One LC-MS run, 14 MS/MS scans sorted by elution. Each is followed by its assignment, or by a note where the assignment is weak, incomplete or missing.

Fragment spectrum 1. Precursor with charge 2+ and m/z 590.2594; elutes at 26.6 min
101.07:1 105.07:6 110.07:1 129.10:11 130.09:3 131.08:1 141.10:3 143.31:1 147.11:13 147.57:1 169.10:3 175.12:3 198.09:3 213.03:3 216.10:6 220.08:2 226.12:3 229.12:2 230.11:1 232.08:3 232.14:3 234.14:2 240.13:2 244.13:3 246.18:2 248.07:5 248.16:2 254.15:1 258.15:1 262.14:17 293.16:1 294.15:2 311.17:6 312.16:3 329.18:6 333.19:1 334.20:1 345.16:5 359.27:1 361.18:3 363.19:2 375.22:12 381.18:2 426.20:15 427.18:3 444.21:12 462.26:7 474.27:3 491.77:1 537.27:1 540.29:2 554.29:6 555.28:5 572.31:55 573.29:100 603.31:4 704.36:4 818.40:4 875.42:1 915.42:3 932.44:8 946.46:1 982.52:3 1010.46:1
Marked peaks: 175.12 -> y1, 232.14 -> y2, 361.18 -> y3, 474.27 -> y4, 603.31 -> y5, 704.36 -> y6, 818.40 -> y7, 932.44 -> y8, 248.07 -> b2, 915.42 -> y8-NH3, 220.08 -> a2
Sequence: SC(+57.02)NNTEIEGR
Match probability: 0.90
Runners-up: nothing close
Formula: C44H74N16O20S
Calculated mass: 1178.4986 Da
Organism: Gallus gallus
Residues the ladder does not order: S1-C2

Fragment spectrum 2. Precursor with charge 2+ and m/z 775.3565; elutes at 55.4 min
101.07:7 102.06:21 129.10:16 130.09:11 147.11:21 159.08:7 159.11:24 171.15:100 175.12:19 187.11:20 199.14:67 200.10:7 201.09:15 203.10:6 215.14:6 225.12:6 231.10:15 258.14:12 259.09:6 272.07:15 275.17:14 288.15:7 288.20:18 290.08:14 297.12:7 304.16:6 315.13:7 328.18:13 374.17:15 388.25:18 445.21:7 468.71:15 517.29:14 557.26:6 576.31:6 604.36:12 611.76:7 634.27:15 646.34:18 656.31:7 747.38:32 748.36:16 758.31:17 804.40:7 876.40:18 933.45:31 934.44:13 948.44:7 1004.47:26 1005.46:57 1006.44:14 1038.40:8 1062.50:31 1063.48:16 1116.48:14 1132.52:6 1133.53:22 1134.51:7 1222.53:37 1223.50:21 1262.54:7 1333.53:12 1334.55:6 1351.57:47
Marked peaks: 147.11 -> y1, 275.17 -> y2, 388.25 -> y3, 517.29 -> y4, 646.34 -> y5, 747.38 -> y6, 933.45 -> y7, 1062.50 -> y8, 1222.53 -> y9, 611.76 -> y9^2, 1351.57 -> y10, 199.14 -> b2, 328.18 -> b3, 129.10 -> y1-H2O, 130.09 -> y1-NH3, 258.14 -> y2-NH3, 1334.55 -> y10-NH3, 171.15 -> a2, 203.10 -> internal TE-CO, 231.10 -> internal TE, 259.09 -> internal EE, 272.07 -> internal EC(+57.02)-H2O, 290.08 -> internal EC(+57.02), 101.07 -> Q immonium, 102.06 -> E immonium
Sequence: VVEC(+57.02)EE(+57.02)TEELQK
Match probability: 0.70
Runners-up: other (prob. 0.30)

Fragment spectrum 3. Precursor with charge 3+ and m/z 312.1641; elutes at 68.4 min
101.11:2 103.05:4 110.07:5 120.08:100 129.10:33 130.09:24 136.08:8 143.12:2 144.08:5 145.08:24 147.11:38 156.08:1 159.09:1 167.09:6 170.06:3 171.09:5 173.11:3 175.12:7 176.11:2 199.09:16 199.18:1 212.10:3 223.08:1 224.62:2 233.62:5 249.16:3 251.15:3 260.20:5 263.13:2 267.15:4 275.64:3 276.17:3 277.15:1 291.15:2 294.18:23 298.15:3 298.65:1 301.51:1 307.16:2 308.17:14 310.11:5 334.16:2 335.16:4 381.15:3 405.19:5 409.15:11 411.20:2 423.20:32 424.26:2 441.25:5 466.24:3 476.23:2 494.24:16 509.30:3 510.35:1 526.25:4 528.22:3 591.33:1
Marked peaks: 147.11 -> y1, 294.18 -> y2, 441.25 -> y3, 411.20 -> y6^2, 308.17 -> b2, 423.20 -> b3, 212.10 -> b3^2, 494.24 -> b4, 129.10 -> y1-H2O, 130.09 -> y1-NH3, 276.17 -> y2-H2O, 277.15 -> y2-NH3, 405.19 -> b3-H2O, 476.23 -> b4-H2O, 466.24 -> a4, 310.11 -> internal H(+57.02)D, 381.15 -> internal H(+57.02)DA, 528.22 -> internal H(+57.02)DAF, 101.11 -> K immonium, 110.07 -> H immonium, 120.08 -> F immonium
Sequence: LH(+57.02)DAFFK
Match probability: 0.70
Runners-up: other (prob. 0.30)

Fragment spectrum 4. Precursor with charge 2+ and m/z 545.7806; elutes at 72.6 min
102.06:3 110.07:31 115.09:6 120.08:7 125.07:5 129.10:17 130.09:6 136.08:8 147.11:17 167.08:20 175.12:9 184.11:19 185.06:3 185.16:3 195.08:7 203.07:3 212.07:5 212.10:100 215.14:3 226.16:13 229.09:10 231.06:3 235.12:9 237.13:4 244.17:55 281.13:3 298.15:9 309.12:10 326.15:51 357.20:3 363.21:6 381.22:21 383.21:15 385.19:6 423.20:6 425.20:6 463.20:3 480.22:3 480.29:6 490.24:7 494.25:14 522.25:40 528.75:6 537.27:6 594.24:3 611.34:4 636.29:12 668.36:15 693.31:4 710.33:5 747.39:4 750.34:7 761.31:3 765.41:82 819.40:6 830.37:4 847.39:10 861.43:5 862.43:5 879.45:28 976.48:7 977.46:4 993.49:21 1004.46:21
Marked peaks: 147.11 -> y1, 244.17 -> y2, 381.22 -> y3, 480.29 -> y4, 611.34 -> y5, 668.36 -> y6, 765.41 -> y7, 383.21 -> y7^2, 879.45 -> y8, 993.49 -> y9, 212.10 -> b2, 326.15 -> b3, 423.20 -> b4, 480.22 -> b5, 710.33 -> b7, 847.39 -> b8, 129.10 -> y1-H2O, 130.09 -> y1-NH3, 226.16 -> y2-H2O, 363.21 -> y3-H2O, 862.43 -> y8-NH3, 976.48 -> y9-NH3, 195.08 -> b2-NH3, 309.12 -> b3-NH3, 463.20 -> b5-NH3, 594.24 -> b6-NH3, 693.31 -> b7-NH3, 830.37 -> b8-NH3, 184.11 -> a2, 298.15 -> a3, 819.40 -> a8, 537.27 -> p-NH3^2, 229.09 -> internal NN, 235.12 -> internal HP, 237.13 -> internal VH, 385.19 -> internal PGMV, 425.20 -> internal GMVH, 522.25 -> internal PGMVH, 110.07 -> H immonium
Sequence: PNNPGMVHPK
Match probability: 0.90
Runners-up: nothing close
Formula: C47H75N15O13S
Calculated mass: 1089.5389 Da
Residues the ladder does not order: none

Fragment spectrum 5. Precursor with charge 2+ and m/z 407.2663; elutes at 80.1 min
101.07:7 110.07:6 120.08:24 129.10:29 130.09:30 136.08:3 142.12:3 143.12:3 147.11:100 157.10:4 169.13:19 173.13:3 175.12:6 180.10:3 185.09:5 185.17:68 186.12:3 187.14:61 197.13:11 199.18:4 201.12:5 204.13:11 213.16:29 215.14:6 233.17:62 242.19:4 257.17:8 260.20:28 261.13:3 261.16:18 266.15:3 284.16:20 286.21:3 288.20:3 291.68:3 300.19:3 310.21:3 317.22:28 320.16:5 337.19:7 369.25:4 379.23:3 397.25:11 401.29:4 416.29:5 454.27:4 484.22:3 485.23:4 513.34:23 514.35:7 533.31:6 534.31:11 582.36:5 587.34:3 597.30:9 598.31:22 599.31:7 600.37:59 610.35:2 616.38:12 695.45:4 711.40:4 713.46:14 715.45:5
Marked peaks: 147.11 -> y1, 204.13 -> y2, 317.22 -> y3, 416.29 -> y4, 513.34 -> y5, 257.17 -> y5^2, 600.37 -> y6, 713.46 -> y7, 213.16 -> b2, 300.19 -> b3, 397.25 -> b4, 129.10 -> y1-H2O, 130.09 -> y1-NH3, 186.12 -> y2-H2O, 582.36 -> y6-H2O, 291.68 -> y6-H2O^2, 695.45 -> y7-H2O, 379.23 -> b4-H2O, 185.17 -> a2, 369.25 -> a4, 157.10 -> internal SP-CO, 169.13 -> internal PV-CO, 173.13 -> internal LS-CO, 185.09 -> internal SP, 197.13 -> internal PV, 201.12 -> internal LS, 266.15 -> internal SPV-H2O, 284.16 -> internal SPV, 310.21 -> internal PVL
Sequence: VLSPVLGK at M+1
Match probability: 0.99
Runners-up: nothing close
Formula: C38H69N9O10
Calculated mass: 811.5167 Da
Organism: Gallus gallus
Residues the ladder does not order: none

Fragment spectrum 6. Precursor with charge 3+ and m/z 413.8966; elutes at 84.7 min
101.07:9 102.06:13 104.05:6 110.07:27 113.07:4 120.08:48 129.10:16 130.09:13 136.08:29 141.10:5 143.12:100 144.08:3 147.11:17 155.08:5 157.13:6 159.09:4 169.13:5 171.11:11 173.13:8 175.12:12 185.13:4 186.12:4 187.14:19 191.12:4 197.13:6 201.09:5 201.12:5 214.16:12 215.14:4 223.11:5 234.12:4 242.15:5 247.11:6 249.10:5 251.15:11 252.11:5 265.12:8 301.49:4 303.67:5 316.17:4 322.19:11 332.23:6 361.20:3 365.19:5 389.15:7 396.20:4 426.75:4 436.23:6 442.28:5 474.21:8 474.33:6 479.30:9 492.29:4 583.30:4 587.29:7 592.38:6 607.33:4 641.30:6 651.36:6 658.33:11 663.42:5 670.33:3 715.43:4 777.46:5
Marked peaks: 147.11 -> y1, 332.23 -> y2, 479.30 -> y3, 592.38 -> y4, 663.42 -> y5, 777.46 -> y6, 171.11 -> b2, 129.10 -> y1-H2O, 130.09 -> y1-NH3, 143.12 -> a2, 157.13 -> internal AL-CO, 185.13 -> internal AL, 102.06 -> E immonium, 120.08 -> F immonium, 136.08 -> Y immonium
Sequence: AVEYNALFK(+57.02)K
Match probability: 0.75
Runners-up: other (prob. 0.25)

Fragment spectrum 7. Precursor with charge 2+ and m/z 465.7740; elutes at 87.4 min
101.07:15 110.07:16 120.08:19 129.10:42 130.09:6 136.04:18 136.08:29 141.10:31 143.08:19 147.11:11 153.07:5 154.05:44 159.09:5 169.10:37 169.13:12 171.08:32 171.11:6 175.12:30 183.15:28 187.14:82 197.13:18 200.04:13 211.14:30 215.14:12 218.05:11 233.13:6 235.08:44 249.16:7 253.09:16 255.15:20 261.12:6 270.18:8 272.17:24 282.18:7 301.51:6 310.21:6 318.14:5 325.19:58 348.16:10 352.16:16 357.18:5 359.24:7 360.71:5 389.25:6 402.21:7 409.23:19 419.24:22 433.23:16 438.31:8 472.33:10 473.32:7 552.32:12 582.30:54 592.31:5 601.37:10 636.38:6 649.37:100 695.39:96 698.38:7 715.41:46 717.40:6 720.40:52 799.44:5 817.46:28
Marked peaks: 175.12 -> y1, 359.24 -> y3, 472.33 -> y4, 601.37 -> y5, 715.41 -> y6, 215.14 -> b2, 698.38 -> y6-NH3, 197.13 -> b2-H2O, 187.14 -> a2
Sequence: TLNEILAR at M+1
Match probability: 0.85
Runners-up: other (prob. 0.15)
Formula: C40H72N12O13
Calculated mass: 928.5342 Da
Residues the ladder does not order: T1-L2, L6-A7

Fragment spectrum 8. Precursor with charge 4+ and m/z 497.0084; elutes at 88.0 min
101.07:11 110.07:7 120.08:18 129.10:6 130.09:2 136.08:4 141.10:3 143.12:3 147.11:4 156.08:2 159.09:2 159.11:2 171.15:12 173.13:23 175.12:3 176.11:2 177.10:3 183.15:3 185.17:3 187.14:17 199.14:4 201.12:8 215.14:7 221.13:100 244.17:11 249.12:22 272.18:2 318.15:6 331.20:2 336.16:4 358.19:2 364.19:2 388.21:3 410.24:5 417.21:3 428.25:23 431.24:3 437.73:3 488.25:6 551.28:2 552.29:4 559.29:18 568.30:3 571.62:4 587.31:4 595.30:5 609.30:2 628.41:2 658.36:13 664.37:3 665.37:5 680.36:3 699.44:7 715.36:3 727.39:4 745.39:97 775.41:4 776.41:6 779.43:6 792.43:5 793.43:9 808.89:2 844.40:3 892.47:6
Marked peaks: 175.12 -> y1, 431.24 -> y3, 568.30 -> y4, 715.36 -> y5, 358.19 -> y5^2, 844.40 -> y6, 571.62 -> y14^3, 595.30 -> y15^3, 201.12 -> b2, 173.13 -> a2, 244.17 -> a3, 101.07 -> Q immonium, 110.07 -> H immonium, 120.08 -> F immonium, 136.08 -> Y immonium
Sequence: TVAPTGHLYTVEFHQQR at M+1
Match probability: 0.70
Runners-up: other (prob. 0.30)

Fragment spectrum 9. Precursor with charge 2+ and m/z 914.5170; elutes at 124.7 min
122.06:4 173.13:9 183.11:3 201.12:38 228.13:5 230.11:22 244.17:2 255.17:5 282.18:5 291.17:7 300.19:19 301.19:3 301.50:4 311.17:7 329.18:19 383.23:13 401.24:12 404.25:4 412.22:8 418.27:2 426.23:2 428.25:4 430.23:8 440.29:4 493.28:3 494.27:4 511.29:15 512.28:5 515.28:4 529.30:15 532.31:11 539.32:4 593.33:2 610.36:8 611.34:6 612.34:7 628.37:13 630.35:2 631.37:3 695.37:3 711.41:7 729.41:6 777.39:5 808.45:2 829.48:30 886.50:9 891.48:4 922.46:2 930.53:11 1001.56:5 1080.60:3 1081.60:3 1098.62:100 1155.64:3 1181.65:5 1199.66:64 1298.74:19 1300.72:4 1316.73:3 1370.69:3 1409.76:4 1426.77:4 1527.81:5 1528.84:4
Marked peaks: 291.17 -> y3, 404.25 -> y4, 532.31 -> y5, 829.48 -> y8, 930.53 -> y9, 1001.56 -> y10, 1098.62 -> y11, 1199.66 -> y12, 1298.74 -> y13, 1426.77 -> y14, 201.12 -> b2, 300.19 -> b3, 401.24 -> b4, 529.30 -> b5, 628.37 -> b6, 729.41 -> b7, 515.28 -> y5-NH3, 1080.60 -> y11-H2O, 1181.65 -> y12-H2O, 1409.76 -> y14-NH3, 183.11 -> b2-H2O, 282.18 -> b3-H2O, 383.23 -> b4-H2O, 511.29 -> b5-H2O, 610.36 -> b6-H2O, 611.34 -> b6-NH3, 711.41 -> b7-H2O, 808.45 -> b8-H2O, 173.13 -> a2, 228.13 -> internal QV, 230.11 -> internal TQ, 311.17 -> internal VTQ-H2O, 329.18 -> internal VTQ, 426.23 -> internal QVTP, 428.25 -> internal VTQV, 430.23 -> internal TQVT, 539.32 -> internal PTVQL, 1081.60 -> y11-H2O M+1
Sequence: SLVTQVTPATPTVQLSGK at M+1
Match probability: 0.99
Runners-up: nothing close
Formula: C80H139N21O27
Calculated mass: 1826.0149 Da
Organism: Gallus gallus
Residues the ladder does not order: S1-L2, P11-V13, S16-K18

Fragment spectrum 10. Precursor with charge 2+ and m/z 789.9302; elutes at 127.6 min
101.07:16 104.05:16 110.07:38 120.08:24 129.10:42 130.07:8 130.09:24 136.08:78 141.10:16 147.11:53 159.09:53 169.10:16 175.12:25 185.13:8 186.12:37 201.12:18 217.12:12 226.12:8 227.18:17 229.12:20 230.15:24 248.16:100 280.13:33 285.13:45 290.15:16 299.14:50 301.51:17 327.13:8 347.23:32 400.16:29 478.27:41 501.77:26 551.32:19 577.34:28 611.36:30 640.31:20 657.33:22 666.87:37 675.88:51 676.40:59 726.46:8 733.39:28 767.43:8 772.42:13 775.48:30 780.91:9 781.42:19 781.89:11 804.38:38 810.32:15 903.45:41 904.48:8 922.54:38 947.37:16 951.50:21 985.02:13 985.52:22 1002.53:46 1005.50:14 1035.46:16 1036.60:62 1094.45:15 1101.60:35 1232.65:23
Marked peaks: none
Sequence: unknown

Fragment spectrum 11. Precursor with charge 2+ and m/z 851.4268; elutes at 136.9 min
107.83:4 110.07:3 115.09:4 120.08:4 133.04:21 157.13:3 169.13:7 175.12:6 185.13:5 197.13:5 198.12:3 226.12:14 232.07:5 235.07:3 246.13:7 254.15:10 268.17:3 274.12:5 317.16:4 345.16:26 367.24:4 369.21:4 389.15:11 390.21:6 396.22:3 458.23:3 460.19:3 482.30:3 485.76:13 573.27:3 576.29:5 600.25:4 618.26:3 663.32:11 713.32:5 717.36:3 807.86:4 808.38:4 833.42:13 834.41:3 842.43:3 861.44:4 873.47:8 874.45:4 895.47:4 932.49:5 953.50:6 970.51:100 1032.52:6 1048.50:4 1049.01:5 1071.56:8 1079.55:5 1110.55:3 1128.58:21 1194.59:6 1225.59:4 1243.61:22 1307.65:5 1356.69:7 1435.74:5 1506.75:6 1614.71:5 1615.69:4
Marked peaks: 175.12 -> y1, 576.29 -> y4, 663.32 -> y5, 873.47 -> y7, 970.51 -> y8, 485.76 -> y8^2, 1071.56 -> y9, 1128.58 -> y10, 1243.61 -> y11, 1356.69 -> y12, 185.13 -> b2, 345.16 -> b3, 573.27 -> b5, 1225.59 -> y11-H2O, 713.32 -> b7-H2O, 157.13 -> a2, 317.16 -> a3, 232.07 -> internal AC(+57.02), 246.13 -> internal C(+57.02)L-CO, 274.12 -> internal C(+57.02)L, 389.15 -> internal C(+57.02)LD, 460.19 -> internal AC(+57.02)LD, 133.04 -> C(cam) immonium
Sequence: LAC(+57.02)LDGTPPISWNTR at M+1
Match probability: 0.99
Runners-up: nothing close
Formula: C74H117N21O23S
Calculated mass: 1699.8352 Da
Residues the ladder does not order: L1-A2, P9-I10, W12-T14

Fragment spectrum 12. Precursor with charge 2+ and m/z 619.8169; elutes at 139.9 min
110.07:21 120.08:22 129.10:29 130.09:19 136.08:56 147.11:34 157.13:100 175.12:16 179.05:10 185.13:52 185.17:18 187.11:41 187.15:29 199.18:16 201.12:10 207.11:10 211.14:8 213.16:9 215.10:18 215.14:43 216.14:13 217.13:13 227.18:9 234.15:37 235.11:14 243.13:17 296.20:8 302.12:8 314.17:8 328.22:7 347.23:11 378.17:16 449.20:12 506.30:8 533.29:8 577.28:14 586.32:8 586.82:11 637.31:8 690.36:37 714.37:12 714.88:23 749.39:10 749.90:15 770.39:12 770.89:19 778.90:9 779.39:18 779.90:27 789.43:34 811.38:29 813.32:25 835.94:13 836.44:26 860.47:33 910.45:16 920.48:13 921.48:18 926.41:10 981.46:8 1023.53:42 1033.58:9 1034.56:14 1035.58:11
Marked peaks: 175.12 -> y1, 577.28 -> y4, 690.36 -> y5, 789.43 -> y6, 860.47 -> y7, 1023.53 -> y8, 215.10 -> b2, 378.17 -> b3, 449.20 -> b4, 187.11 -> a2, 136.08 -> Y immonium
Sequence: DVYAVLC(+57.02)LER at M+1
Match probability: 0.99
Runners-up: nothing close
Formula: C54H88N14O17S
Calculated mass: 1236.6173 Da
Residues the ladder does not order: D1-V2, C7-E9

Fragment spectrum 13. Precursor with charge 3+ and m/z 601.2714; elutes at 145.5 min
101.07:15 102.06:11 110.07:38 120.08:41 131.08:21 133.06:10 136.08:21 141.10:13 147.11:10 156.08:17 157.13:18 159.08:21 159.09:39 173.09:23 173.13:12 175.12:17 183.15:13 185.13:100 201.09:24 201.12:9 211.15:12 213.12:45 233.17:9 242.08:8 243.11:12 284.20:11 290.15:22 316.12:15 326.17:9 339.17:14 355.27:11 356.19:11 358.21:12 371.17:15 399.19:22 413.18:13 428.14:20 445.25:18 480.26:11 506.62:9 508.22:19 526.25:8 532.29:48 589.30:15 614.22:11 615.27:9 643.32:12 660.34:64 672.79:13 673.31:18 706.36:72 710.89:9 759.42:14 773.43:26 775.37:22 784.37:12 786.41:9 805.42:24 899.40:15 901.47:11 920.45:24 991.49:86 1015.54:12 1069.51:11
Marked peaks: 156.08 -> y1, 371.17 -> y4, 508.22 -> y5, 784.37 -> y7, 899.40 -> y8, 1069.51 -> y10, 615.27 -> y11^2, 672.79 -> y12^2, 159.08 -> b2, 526.25 -> y10-H2O^2, 131.08 -> a2, 110.07 -> H immonium, 136.08 -> Y immonium, 159.09 -> W immonium
Sequence: SALWDC(+57.02)GLDYLHGTGH
Match probability: 0.98
Runners-up: nothing close
Formula: C79H112N22O25S
Calculated mass: 1800.7890 Da
Organism: Gallus gallus
Residues the ladder does not order: S1-A2, L3-W4, G7-L8, Y10-L11, G13-G15

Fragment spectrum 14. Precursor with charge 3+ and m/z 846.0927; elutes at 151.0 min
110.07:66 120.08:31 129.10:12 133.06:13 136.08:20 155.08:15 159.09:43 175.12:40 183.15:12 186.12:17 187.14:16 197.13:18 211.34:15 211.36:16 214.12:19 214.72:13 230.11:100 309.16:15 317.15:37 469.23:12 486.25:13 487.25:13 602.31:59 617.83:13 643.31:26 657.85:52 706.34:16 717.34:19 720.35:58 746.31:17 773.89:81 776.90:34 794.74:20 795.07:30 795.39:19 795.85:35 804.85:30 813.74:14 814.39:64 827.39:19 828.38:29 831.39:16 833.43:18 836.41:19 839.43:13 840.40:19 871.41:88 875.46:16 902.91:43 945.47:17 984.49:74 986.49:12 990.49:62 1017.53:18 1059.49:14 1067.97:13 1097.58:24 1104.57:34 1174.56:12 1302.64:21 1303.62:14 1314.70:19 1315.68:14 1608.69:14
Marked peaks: 175.12 -> y1, 602.31 -> y5, 717.34 -> y6, 814.39 -> y7, 871.41 -> y8, 984.49 -> y9, 1097.58 -> y10, 617.83 -> y11^2, 773.89 -> y14^2, 945.47 -> y17^2, 813.74 -> y23^3, 155.08 -> b2, 309.16 -> b4, 875.46 -> b9, 990.49 -> b10, 1302.64 -> b13, 720.35 -> b14^2, 776.90 -> b15^2, 833.43 -> b16^2, 110.07 -> H immonium
Sequence: PGPGPQLLDDPSQHLLGPDGLPC(+57.02)R
Match probability: 0.99
Runners-up: nothing close
Formula: C110H174N32O35S
Calculated mass: 2535.2540 Da
Organism: Gallus gallus
Residues the ladder does not order: P3-G4, P5-L7, L8-D9, P11-Q13, G20-C23

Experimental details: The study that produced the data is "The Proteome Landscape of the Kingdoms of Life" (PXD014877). A survey of the proteomes of about 100 taxonomically diverse organisms from all kingdoms of life (bacteria, archaea, protists, fungi, plants, animals), measured with one standardized workflow using a microstructured chromatography column. Eukaryotic digests were split into 8 high-pH reversed-phase fractions, while prokaryotes were measured as single runs. The data are used to compare proteome composition across species and to train peptide property prediction. The sample: organism: Gallus gallus; fraction: high-pH fraction 7. The proteins underwent trypsin digestion. The measurements used Q Exactive as the mass spectrometer and HCD for fragmentation.